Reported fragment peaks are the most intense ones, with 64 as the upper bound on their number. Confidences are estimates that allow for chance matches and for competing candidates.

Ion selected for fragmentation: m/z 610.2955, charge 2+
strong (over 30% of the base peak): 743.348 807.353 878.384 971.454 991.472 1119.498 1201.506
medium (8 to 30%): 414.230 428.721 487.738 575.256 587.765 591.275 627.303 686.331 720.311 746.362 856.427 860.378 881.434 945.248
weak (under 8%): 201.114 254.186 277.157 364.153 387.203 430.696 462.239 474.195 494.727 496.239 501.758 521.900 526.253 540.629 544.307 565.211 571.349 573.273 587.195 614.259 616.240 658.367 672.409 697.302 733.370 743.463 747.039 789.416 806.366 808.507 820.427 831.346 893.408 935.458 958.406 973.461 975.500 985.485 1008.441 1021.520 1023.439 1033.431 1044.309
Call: DILASEEDTAR (0.99)
Explained intensity: 38%
Precursor neutral mass: 1218.576 Da
Explained peaks: 878.384 [y8], 807.353 [y7], 991.472 [y9], 720.311 [y6], 591.275 [y5], 860.378 [y8-H2O], 462.239 [y4], 973.461 [y9-H2O], 496.239 [y9²⁺], 573.273 [y5-H2O], 430.696 [y8-H2O²⁺]

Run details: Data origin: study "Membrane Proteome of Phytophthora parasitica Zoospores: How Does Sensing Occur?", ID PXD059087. Sample from Phytophthora nicotianae. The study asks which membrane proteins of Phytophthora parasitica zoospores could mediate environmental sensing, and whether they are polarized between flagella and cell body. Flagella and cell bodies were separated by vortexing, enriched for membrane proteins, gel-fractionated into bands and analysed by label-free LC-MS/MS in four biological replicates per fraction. Sample conditions: material: zoospore flagella membrane fraction; time: zoospore stage; medium: V8 liquid medium, then 2% water agar for 7 days, zoospores released in water; extract: membrane-enriched (Mem-PER), SDS-PAGE gel band in-gel tryptic digest. Digestion: trypsin. The measurements were made on timsTOF Pro.